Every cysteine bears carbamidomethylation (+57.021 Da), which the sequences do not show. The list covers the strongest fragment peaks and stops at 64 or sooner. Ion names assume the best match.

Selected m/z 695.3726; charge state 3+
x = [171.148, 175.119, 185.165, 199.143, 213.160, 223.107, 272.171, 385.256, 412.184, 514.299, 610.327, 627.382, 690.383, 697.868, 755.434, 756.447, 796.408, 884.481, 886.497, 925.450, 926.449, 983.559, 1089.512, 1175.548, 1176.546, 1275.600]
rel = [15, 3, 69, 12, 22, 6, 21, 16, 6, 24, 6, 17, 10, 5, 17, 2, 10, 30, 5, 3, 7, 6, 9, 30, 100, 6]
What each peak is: 171.148: a2, 175.119: y1, 199.143: b2, 272.171: y2, 385.256: y3, 412.184: int. PEGQ, 514.299: y4, 627.382: y5, 690.383: b6, 697.868: y12²⁺, 755.434: y6, 884.481: y7, 983.559: y8
Top candidate: VVITNYPEGQVEQLELPR (very strong, 99%)
Modified residues: none; Molecular formula: C93H150N24O30; Calculated mass: 2083.0950 Da; Matched intensity: 40%; Bonds covered: 10 of 17; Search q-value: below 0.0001; Taxon: Pseudomonas putida; Neutral mass: 2083.096 Da; Residues the ladder does not order: I3-Y6, P7-Q10

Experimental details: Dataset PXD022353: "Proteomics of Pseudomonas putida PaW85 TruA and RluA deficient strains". The specimen is from Pseudomonas putida KT2440. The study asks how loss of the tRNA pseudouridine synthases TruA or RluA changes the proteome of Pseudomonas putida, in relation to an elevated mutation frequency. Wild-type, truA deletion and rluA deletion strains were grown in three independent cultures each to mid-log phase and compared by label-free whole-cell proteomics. Recorded for this sample: strain: PaW85 (KT2440 isogenic); material: whole cells; genotype: rluA deletion; medium: M9 glucose + casamino acids; time: mid-log phase. The enzyme used for digestion was trypsin. Spectrometer: LTQ Orbitrap XL.